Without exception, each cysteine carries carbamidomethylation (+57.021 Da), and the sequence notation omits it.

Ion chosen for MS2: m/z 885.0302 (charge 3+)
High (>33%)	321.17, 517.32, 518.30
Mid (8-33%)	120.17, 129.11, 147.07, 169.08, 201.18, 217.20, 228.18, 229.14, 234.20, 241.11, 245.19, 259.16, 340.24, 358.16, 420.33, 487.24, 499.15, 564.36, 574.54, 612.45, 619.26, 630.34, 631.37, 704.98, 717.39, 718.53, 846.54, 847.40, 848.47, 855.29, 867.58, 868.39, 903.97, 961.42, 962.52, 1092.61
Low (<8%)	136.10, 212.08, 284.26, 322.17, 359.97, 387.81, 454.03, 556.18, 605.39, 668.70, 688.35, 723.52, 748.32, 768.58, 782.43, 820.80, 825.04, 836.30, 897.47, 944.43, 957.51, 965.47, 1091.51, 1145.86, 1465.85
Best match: VEEESTGDPFGFDS(+79.97)DDESLPVSSK
Conf.: confident
Modified residues: phosphorylation on S14
Monoisotopic mass: 2652.0640 Da
Precursor error: +1.8 ppm
Bonds covered: 14 of 23
Source protein: Wings apart-like protein homolog (WAPL, Q7Z5K2)
Protein positions: 64-87
Order taken from the database: V1-E2, S5-D8, G11-D16
Identified fragments:
  120.17 imm. F
  129.11 y1-H2O
  147.07 y1
  201.18 a2
  212.08 b2-NH3
  217.20 y2-NH3
  229.14 b2
  234.20 y2
  259.16 y5++
  321.17 y3
  340.24 b3-H2O
  358.16 b3
  420.33 y4
  487.24 b4
  517.32 y5
  518.30 y5 iso1
  556.18 b5-H2O
  612.45 y6-H2O
  630.34 y6
  717.39 y7
  718.53 y7 iso1
  846.54 y8
  855.29 b16-H3PO4++ or y15++
  903.97 y16++
  944.43 b9
  961.42 y9 or y17++
  1091.51 b10

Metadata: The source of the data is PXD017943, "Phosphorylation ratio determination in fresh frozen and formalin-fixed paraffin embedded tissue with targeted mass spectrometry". The sample is from Homo sapiens. Sample details: material: formalin-fixed paraffin-embedded brain tissue; clinical group: glioblastoma multiforme. Mass spectrometer: Orbitrap Fusion Lumos. Fragments were measured at unit resolution, so match them within 0.5 m/z.